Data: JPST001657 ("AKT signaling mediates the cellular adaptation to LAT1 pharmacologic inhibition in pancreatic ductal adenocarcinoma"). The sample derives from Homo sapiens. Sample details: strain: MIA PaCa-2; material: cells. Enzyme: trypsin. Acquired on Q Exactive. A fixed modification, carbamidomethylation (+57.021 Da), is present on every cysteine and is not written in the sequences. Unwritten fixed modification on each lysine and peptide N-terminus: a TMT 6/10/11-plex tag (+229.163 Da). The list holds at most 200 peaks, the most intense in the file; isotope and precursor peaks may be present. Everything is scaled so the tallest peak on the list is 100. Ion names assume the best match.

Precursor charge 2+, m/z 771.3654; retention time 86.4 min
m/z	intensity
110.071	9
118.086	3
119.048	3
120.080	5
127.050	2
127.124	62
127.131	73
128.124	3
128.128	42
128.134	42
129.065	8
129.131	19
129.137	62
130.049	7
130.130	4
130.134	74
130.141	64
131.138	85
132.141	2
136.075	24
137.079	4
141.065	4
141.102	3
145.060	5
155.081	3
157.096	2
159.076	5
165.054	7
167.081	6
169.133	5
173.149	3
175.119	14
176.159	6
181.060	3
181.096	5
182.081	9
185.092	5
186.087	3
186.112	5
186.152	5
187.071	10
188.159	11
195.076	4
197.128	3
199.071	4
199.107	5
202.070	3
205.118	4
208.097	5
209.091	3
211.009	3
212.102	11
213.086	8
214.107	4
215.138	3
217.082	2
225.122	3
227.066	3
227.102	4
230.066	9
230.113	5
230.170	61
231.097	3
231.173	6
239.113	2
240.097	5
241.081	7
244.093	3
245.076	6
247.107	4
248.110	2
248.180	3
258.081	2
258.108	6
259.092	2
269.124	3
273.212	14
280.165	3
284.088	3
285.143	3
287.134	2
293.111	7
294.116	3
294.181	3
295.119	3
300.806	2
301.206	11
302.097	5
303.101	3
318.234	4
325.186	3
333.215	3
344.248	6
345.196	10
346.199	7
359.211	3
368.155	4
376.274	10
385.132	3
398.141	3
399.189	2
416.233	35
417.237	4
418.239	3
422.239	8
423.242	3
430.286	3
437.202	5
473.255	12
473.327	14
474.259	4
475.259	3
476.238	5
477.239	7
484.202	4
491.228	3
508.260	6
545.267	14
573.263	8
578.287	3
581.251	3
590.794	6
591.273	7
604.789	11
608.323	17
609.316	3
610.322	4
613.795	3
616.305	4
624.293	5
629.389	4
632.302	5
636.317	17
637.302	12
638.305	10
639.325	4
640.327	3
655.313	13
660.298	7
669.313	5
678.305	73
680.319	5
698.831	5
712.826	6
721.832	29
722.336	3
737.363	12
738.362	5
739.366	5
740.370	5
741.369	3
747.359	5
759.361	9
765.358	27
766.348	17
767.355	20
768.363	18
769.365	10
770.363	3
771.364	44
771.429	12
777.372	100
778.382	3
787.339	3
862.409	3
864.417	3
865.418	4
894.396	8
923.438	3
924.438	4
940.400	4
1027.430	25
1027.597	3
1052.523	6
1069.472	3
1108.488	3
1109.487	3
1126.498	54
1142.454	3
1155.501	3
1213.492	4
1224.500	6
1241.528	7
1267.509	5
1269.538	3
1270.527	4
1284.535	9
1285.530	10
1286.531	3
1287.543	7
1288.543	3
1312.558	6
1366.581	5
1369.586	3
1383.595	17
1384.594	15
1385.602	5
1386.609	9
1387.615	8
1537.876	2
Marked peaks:
y1 +V 118.086
y2 +S 205.118
y4 +QE[Cation:Na] 484.202
y6 +PV 680.319
y7 +P 777.372
y9 +YE 1069.472
y10 +G 1126.498
y11 +D 1241.528
b1 +A 301.206
b2 +D 416.233
b3 +G 473.255
b4 +Y 636.317
b5 +E 765.358
b6 +P 862.409
y7-H2O 759.361
y10-H2O 1108.488
y11-NH3 1224.500
a1 273.212
a4 608.323
a5 737.363
parent++ 771.364
internal-PPV 294.181
internal-PVQ 325.186
internal-PPVQ 422.239
internal-PPVQE[Cation:Na] 573.263
internal-PPVQE[Cation:Na]S 660.298
immonium Y 136.075
tag ion 230.170
reporter ion 127.124
reporter ion 127.131
reporter ion 128.124
reporter ion 128.128
reporter ion 128.134
reporter ion 129.131
reporter ion 129.137
reporter ion 130.130
reporter ion 130.134
reporter ion 130.141
reporter ion 131.138
reporter ion M+1 132.141
immonium Y M+1 137.079
tag ion M+1 231.173
b2 M+1 417.237
internal-PPVQ M+1 423.242
b3 M+1 474.259
b3 M+2 475.259
a5 M+1 738.362
a5 M+2 739.366
a5 M+3 740.370
y7 M+1 778.382
y10-H2O M+1 1109.487
Interpretation: ADGYEPPVQESV and a sodium ion in place of a proton (+21.982 Da), position not fixed by the fragments, good
Taxon: Homo sapiens | Measured neutral mass: 1540.716 Da